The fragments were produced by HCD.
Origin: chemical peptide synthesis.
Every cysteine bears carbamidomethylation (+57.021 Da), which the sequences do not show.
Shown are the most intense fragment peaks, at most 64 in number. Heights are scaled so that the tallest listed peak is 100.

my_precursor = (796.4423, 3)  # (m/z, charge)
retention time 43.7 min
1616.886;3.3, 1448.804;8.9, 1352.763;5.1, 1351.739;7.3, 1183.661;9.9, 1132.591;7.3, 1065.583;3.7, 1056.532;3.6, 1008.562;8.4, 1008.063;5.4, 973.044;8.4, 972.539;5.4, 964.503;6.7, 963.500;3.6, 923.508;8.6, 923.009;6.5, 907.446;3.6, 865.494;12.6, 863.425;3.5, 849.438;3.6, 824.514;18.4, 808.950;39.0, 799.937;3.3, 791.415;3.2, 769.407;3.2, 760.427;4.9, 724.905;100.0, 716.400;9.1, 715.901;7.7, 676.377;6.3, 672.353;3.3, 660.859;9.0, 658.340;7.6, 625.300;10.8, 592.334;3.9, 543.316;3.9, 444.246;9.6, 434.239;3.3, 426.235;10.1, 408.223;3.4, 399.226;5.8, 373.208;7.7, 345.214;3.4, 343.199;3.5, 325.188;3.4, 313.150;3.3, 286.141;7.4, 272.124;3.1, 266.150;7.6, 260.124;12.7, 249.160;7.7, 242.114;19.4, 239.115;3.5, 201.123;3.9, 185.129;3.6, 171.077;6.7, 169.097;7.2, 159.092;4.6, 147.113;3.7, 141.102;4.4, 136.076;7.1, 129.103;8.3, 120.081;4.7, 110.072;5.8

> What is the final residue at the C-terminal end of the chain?
That is lysine (K).

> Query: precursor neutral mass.
2386.305 Da, the result of (m/z minus 1.00728) times 3.

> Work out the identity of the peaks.
y13(2+) 724.91, y15(2+) 808.95, b3-18 242.11, y7 824.51, b3 260.12, y16(2+) 865.49, int PPAPFD 625.30, b5-18 426.24, y10 1183.66, b5 444.25, y13-17(2+) 716.40, y17(2+) 13C 923.51, y19(2+) 13C 1008.56, y18(2+) 13C 973.04, y1-18 129.10, y13-18(2+) 715.90, b4 373.21, int PAP 266.15, b7 658.34, int AVD 286.14, y12 1351.74, int PA 169.10, b2-18 171.08, y17(2+) 923.01, y12(2+) 676.38, Imm-H 110.07, int LAVD 399.23, y19(2+) 1008.06, y18(2+) 972.54, y14(2+) 760.43, Imm-F 120.08, int PA-28 141.10, b6 543.32, y10(2+) 592.33, y2-17 201.12, y1 147.11, int AL 185.13, int SALA 343.20, a4 345.21, y15-18(2+) 799.94, y15 1616.89, int PAPPA 434.24

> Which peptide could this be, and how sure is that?
TSALAVDIPAPPAPFDHRIVTAK - 99%

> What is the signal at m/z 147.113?
m/z: 147.113 | Ion: y1 | Description: the last residue (K), charge 1+

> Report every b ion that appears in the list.
b3, b4, b5, b6 and b7.

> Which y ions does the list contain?
y1, y7, y10, y12, y13, y14, y15, y16, y17, y18 and y19.